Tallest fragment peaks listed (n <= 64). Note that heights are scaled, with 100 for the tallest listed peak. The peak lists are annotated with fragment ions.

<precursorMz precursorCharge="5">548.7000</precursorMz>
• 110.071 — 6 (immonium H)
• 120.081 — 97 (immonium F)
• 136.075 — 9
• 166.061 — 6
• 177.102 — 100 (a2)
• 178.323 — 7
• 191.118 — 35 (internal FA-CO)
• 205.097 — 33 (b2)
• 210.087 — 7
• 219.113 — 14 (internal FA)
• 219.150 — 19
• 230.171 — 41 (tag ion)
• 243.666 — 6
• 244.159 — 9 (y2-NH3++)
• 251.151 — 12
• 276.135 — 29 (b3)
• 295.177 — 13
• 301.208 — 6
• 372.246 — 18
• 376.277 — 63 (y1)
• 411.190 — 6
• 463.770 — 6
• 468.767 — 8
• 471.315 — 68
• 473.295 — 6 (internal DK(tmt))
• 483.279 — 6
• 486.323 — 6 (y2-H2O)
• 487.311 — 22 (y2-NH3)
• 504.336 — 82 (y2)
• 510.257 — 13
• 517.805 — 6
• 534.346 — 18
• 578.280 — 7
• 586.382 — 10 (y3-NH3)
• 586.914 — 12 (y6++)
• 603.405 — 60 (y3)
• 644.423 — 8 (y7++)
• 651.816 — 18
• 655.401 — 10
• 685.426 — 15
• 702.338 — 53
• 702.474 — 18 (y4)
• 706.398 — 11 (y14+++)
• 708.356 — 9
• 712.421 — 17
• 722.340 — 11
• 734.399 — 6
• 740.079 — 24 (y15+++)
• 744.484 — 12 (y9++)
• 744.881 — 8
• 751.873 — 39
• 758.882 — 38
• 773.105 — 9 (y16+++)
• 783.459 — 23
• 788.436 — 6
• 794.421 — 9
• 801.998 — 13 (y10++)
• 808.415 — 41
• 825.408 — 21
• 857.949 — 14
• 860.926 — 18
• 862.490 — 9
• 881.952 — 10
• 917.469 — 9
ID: GFAFVTFDDHDTVDK(tmt)IVVQK(tmt) - 99%
Calculated mass: 2738.4685 Da | Mass error: -1.8 ppm | Bonds covered: 13 of 19 | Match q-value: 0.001 | Protein's organism: Homo sapiens | Precursor neutral mass: 2738.464 Da

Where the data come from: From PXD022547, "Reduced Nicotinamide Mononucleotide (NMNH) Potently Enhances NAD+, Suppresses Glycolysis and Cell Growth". Taxonomy: Homo sapiens. Sample details: material: cultured cells. Digest: trypsin. Run on Orbitrap Fusion Lumos, fragmented with HCD.